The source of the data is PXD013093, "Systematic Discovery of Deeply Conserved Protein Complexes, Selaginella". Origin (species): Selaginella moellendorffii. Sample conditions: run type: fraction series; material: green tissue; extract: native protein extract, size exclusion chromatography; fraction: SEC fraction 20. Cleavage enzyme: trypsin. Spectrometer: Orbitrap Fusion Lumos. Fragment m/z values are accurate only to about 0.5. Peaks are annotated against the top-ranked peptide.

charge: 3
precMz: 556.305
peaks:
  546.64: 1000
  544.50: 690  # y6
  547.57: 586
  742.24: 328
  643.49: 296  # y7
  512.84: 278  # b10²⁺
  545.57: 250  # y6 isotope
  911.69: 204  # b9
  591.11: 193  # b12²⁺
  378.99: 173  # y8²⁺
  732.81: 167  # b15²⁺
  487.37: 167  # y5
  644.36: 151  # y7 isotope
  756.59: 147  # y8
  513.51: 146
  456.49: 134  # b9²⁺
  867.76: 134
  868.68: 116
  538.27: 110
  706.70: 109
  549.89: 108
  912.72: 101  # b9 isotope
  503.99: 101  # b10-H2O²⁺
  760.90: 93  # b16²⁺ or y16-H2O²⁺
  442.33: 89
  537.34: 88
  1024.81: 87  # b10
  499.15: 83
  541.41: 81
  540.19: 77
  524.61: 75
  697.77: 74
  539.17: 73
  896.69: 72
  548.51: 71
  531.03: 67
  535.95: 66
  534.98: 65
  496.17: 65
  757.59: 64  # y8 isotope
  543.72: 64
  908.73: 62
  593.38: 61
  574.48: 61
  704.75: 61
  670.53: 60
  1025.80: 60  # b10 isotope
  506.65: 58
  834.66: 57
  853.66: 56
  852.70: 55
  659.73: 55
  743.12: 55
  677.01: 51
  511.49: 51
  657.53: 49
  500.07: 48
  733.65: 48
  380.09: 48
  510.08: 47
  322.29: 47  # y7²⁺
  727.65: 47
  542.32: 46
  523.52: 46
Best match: KALASEDPVLVGPGEGK (confidence 90%)
Bond coverage: 5 of 16
Protein: Rab family GTPase (Rab11;A2-1, D8RCP6)
Observed mass: 1665.893 Da